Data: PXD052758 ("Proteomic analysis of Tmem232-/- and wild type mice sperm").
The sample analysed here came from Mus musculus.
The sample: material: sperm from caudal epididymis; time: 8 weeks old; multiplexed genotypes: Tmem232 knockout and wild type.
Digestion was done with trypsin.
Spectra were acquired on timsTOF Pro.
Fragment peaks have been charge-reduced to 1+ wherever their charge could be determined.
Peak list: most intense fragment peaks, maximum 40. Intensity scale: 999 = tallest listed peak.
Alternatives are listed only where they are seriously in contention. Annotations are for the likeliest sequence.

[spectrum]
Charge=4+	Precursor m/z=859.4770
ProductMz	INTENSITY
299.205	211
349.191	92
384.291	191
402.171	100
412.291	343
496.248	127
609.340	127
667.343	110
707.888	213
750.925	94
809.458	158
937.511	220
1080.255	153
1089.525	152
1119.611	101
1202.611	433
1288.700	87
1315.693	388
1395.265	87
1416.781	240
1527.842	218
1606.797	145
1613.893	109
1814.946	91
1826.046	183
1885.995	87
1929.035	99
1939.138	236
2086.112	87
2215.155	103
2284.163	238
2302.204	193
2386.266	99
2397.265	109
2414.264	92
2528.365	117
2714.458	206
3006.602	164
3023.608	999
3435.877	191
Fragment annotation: {"y(3)": 349.191, "y(5)": 609.340, "y(7)": 809.458, "y(8)": 937.511, "y(12)^2": 667.343, "y(26)": 3023.608, "b(3)": 299.205, "b(4)": 412.291, "b(13)^2": 750.925, "b(14)": 1613.893, "b(16)": 1826.046, "b(17)": 1939.138, "y(12)-H2O": 1315.693, "y(26)-NH3": 3006.602}
Interpretation: KAVLPAVC[Carbamidomethyl]FNRPFLIVIYHTSAQSILFMAK
P(correct): 90%
Modified residues: carbamidomethylation on C8
Error: +0.5 ppm
Cleavages seen: 11 of 29
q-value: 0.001
Taxon: Mus musculus
Measured neutral mass: 3433.879 Da
Order not fixed by the main ion series: K1-V3, P5-F13, I15-V16, H19-A22, S24-I25, L26-F27, M28-K30